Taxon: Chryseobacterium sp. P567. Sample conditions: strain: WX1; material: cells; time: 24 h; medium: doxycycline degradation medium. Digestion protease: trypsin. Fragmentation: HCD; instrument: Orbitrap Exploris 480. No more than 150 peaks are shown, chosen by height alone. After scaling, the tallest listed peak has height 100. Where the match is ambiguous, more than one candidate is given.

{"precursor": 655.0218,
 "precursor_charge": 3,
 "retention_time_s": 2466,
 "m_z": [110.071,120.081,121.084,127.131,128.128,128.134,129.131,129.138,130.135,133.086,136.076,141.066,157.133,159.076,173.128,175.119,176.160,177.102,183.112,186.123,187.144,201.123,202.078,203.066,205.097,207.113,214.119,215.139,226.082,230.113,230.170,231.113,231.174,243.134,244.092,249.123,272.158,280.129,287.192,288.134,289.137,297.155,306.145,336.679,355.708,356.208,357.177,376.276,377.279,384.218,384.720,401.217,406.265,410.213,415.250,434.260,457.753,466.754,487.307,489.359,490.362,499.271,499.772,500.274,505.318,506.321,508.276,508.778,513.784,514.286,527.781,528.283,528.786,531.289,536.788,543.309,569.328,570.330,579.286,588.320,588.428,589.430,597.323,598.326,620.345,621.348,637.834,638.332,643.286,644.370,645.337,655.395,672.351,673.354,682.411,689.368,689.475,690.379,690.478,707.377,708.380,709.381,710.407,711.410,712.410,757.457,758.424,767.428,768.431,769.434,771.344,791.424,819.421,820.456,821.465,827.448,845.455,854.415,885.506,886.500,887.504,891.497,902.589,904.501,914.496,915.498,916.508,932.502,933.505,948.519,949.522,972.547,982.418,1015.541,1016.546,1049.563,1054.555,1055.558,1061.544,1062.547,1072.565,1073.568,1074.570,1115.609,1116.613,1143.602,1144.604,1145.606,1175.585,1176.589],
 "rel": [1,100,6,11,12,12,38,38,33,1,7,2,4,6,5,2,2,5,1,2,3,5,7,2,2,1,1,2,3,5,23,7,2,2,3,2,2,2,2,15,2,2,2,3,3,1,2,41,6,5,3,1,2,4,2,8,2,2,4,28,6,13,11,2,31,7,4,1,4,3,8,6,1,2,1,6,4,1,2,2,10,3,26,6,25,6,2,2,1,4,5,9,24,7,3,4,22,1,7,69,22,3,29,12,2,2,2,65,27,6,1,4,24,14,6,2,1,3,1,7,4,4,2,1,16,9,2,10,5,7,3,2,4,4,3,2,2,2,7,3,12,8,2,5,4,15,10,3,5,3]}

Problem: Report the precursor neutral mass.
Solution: 1962.044 Da, the result of (m/z minus 1.00728) times 3.

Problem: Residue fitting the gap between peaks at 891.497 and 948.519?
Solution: Observed 57.022, residue mass 57.021, matched to glycine (G).

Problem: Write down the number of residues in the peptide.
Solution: It has 14 residues.

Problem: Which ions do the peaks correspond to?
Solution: 376.276 -> y1; 505.318 -> y2; 620.345 -> y3; 707.377 -> y4; 820.456 -> y5; 891.497 -> y6; 948.519 -> y7; 1049.563 -> y8; 287.192 -> b1; 434.260 -> b2; 597.323 -> b3; 710.407 -> b4; 767.428 -> b5; 914.496 -> b6; 1015.541 -> b7; 1072.565 -> b8; 1143.602 -> b9; 487.307 -> y2-H2O; 689.368 -> y4-H2O; 1054.555 -> b8-H2O; 406.265 -> a2; 569.328 -> a3; 682.411 -> a4; 886.500 -> a6; 1115.609 -> a9; 141.066 -> int(TG-H2O); 159.076 -> int(TG); 173.128 -> int(IS-CO); 177.102 -> int(GF-CO); 183.112 -> int(IS-H2O); 201.123 -> int(IS); 203.066 -> int(SD); 205.097 -> int(GF); 230.113 -> int(TGA); 231.113 -> int(FT-H2O); 249.123 -> int(FT); 272.158 -> int(AIS); 288.134 -> int(GFT-H2O); 306.145 -> int(GFT); 120.081 -> immonium F; 136.076 -> immonium Y; 230.170 -> cleaved tag; 127.131 -> tag reporter; 128.128 -> tag reporter; 128.134 -> tag reporter; 129.131 -> tag reporter; 129.138 -> tag reporter; 130.135 -> tag reporter; 121.084 -> immonium F isotope; 231.174 -> cleaved tag isotope; 289.137 -> int(GFT-H2O) isotope; 377.279 -> y1 isotope; 506.321 -> y2 isotope; 570.330 -> a3 isotope; 598.326 -> b3 isotope; 621.348 -> y3 isotope; 708.380 -> y4 isotope; 709.381 -> y4 2nd isotope; 711.410 -> b4 isotope; 712.410 -> b4 2nd isotope; 768.431 -> b5 isotope; 769.434 -> b5 2nd isotope; 821.465 -> y5 isotope; 887.504 -> a6 isotope; 915.498 -> b6 isotope; 916.508 -> b6 2nd isotope; 949.522 -> y7 isotope; 1016.546 -> b7 isotope; 1055.558 -> b8-H2O isotope; 1073.568 -> b8 isotope; 1074.570 -> b8 2nd isotope; 1116.613 -> a9 isotope; 1144.604 -> b9 isotope; 1145.606 -> b9 2nd isotope

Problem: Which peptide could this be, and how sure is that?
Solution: [+229.1629]-GFYLGFTGAISDEK[+229.1629]
How sure: 0.99
Other contenders: none

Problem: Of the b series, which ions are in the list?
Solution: b1, b2, b3, b4, b5, b6, b7, b8 and b9.

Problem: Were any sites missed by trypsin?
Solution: No site was missed.

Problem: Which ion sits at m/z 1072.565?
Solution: That peak, m/z 1072.565, is b8: the first 8 residues (GFYLGFTG), charge 1+.

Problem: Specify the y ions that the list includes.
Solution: y1, y2, y3, y4, y5, y6, y7 and y8.